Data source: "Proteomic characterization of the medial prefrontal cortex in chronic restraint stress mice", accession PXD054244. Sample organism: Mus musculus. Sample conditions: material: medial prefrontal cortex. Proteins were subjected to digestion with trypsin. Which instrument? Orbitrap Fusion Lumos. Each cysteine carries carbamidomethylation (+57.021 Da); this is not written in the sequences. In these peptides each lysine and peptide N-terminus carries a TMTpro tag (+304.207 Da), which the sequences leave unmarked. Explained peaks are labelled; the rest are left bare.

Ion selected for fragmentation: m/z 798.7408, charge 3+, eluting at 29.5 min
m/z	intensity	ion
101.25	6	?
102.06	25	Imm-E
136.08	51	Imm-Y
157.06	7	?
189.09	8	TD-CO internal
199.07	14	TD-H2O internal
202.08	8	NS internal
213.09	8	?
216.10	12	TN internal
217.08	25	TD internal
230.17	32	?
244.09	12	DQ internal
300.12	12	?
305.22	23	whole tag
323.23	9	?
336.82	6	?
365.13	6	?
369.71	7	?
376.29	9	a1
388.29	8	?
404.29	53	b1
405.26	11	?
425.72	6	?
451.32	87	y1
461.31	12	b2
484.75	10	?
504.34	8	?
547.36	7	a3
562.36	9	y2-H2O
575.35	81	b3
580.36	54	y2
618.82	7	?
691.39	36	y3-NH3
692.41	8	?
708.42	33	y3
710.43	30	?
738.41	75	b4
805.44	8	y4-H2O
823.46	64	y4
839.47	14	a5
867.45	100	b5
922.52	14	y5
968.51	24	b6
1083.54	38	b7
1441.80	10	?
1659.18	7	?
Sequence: VGNYETDTNSSVDQEK [0.99]
Mods: only the fixed ones | Error: +6.8 ppm | Explained intensity: 82% | Cleavages seen: 12 of 15 | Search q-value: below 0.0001 | Protein match: EH domain-binding protein 1 (Ehbp1, Q69ZW3) | Neutral mass: 2393.201 Da